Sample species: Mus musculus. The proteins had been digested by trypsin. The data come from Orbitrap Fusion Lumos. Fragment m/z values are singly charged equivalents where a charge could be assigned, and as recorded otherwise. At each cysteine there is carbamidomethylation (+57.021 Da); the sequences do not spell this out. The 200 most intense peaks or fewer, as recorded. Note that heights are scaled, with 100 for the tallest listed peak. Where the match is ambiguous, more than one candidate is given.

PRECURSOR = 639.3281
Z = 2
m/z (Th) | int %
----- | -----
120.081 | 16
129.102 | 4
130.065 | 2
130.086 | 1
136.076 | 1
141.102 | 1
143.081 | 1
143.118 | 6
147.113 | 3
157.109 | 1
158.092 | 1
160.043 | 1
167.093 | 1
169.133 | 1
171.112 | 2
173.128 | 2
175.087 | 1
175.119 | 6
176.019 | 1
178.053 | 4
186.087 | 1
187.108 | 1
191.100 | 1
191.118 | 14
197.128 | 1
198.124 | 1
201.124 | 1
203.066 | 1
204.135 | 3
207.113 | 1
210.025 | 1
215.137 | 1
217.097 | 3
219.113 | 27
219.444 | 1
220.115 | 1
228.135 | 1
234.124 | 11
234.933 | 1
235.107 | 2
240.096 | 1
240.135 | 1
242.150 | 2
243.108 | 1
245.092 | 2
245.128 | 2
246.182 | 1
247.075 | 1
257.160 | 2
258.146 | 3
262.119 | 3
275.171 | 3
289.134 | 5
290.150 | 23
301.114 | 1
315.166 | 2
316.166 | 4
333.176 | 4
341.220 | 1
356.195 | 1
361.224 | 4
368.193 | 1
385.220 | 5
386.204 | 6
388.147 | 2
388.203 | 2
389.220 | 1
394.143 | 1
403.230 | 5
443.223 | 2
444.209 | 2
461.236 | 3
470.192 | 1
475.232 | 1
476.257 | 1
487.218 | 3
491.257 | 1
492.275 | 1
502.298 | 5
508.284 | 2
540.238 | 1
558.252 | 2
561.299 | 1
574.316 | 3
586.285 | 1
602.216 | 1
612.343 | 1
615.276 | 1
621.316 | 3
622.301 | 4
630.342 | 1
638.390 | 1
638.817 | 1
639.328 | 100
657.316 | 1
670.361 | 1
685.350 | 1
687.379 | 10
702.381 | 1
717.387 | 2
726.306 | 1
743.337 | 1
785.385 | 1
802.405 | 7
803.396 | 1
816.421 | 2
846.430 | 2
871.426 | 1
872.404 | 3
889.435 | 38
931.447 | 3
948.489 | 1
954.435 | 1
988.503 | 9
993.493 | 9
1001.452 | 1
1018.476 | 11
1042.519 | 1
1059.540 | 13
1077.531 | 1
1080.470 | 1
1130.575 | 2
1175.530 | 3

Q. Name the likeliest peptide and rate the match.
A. FAAVSDGQVQQK
Assignment confidence: secure, 99%

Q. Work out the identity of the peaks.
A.
ion	m/z
immonium F	120.08
y1-H2O	129.10
y1-NH3	130.09
internal AA	143.08
internal AV-CO	143.12
y1	147.11
internal GQ-CO	158.09
internal AV	171.11
internal GQ	186.09
internal VS	187.11
a2	191.12
internal SD	203.07
b2	219.11
b2 iso1	220.12
internal QV	228.14
internal AAV	242.15
y2-H2O	257.16
y2-NH3	258.15
y2	275.17
b3	290.15
internal DGQ	301.11
internal QVQ	356.20
a4	361.22
y3-H2O	385.22
y3-NH3	386.20
internal SDGQ	388.15
b4	389.22
y3	403.23
y4	502.30
parent++	639.33
y6	687.38
y7-NH3	785.39
y7	802.41
y8-H2O	871.43
y8-NH3	872.40
y8	889.44
y9	988.50
y10-NH3	1042.52
y10	1059.54
y11	1130.58

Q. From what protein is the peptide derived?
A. HEAT repeat-containing protein 1 (Heatr1, G3X9B1), residues 1115 to 1126.